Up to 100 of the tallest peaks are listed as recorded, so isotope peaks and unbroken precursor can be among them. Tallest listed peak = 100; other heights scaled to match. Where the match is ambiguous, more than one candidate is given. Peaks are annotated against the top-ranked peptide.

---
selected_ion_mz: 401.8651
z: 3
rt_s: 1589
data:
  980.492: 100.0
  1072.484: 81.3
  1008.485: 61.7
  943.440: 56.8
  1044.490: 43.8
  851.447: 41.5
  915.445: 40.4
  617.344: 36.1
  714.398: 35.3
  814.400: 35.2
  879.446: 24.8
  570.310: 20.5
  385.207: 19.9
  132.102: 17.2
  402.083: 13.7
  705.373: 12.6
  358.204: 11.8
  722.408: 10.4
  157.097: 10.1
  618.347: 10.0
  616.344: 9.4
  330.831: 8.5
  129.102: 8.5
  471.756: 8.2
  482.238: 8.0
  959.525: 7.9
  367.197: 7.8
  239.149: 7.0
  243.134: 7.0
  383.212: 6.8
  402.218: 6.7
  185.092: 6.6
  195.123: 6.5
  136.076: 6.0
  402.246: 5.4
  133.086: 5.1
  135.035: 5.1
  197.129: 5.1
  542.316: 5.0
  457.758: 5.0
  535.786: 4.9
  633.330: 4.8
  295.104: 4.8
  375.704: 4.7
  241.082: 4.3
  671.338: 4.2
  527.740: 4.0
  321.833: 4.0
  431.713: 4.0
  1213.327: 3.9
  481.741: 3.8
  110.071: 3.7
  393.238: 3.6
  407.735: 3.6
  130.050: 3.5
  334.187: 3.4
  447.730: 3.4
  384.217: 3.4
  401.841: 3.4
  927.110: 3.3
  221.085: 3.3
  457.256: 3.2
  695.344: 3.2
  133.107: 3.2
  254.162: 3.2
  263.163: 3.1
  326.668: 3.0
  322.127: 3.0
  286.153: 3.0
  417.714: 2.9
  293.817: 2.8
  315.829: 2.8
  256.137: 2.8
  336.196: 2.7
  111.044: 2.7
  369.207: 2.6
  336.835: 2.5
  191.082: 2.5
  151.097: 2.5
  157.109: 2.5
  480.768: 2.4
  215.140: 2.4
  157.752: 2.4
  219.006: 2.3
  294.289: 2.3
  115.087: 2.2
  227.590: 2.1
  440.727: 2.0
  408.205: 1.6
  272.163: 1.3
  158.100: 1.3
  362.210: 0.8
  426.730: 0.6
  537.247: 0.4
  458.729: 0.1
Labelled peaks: 132.102 y1, 286.153 b2, 570.310 b4, 334.187 b5^2, 814.400 b6, 943.440 b7, 1072.484 b8, 243.134 y2-H2O, 879.446 b7-CH4SO, 1008.485 b8-CH4SO, 527.740 b8-H2O^2, 542.316 a4, 915.445 a7, 1044.490 a8, 133.107 y1 iso1
Rank 1: REQRPM[Oxidation]EEL (confidence 98%)
Mods: oxidation on M6 | Elemental formula: C48H82N16O18S | Mass error: +1.7 ppm | Intensity explained: 42% | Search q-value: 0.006 | Protein: Formin-like protein 1 (FMNL1, O95466) | Organism: Homo sapiens

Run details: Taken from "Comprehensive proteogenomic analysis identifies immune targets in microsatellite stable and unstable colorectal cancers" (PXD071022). Origin (species): Homo sapiens. The sample: material: primary tumor tissue (colon); clinical group: colorectal adenocarcinoma; extract: HLA class I peptides (W6/32 immunoprecipitation). No digest: the peptides were measured without adding a protease. Spectrometer: Orbitrap Ascend.